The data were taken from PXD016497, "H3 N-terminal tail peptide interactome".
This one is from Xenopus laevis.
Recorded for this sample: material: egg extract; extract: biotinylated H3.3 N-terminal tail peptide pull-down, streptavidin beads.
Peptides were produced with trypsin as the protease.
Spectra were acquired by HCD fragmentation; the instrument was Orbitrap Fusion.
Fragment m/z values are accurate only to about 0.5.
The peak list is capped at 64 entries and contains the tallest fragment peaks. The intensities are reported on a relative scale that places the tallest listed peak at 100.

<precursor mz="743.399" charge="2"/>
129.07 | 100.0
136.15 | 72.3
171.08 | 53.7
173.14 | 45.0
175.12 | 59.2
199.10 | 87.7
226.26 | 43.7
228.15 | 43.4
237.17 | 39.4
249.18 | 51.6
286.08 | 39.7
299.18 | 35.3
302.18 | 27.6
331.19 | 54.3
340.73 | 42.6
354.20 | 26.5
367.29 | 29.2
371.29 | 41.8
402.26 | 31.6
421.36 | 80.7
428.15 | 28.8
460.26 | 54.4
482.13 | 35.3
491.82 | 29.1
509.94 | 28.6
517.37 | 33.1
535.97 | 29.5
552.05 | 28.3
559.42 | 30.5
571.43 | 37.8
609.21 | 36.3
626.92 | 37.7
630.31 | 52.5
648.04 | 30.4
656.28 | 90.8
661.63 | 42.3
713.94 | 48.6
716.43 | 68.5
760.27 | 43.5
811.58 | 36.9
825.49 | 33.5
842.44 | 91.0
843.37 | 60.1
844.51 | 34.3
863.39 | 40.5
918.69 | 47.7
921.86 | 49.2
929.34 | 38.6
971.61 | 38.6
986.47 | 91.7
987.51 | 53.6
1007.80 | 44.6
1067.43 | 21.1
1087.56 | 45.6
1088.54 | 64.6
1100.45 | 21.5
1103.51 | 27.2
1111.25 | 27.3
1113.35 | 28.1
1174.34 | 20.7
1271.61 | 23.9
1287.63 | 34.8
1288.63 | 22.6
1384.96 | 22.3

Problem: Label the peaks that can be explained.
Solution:
| m/z | ion |
|---|---|
| 129.07 | y1-H2O |
| 171.08 | a2 |
| 199.10 | b2 |
| 286.08 | b3 |
| 371.29 | a4 |
| 460.26 | y4 |
| 559.42 | y5 |
| 630.31 | y6 |
| 842.44 | y8 |
| 843.37 | y8 iso1 |
| 929.34 | y9 |
| 986.47 | y10 |
| 987.51 | y10 iso1 |
| 1087.56 | y11 |
| 1287.63 | y13 |
| 1288.63 | y13 iso1 |

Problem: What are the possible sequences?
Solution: VVSLTGSPDAVQNAK
Confidence in the match: 99%

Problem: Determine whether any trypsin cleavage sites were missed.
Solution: The peptide contains none.

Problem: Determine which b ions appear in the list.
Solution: b2 and b3.

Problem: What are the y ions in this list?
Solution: y4, y5, y6, y8, y9, y10, y11 and y13.

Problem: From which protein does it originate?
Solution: KH-type splicing regulatory protein L homeolog precursor (khsrp.L, A0A8J0QDG6), residues 198 to 212; number of other genes with the same peptide: 1.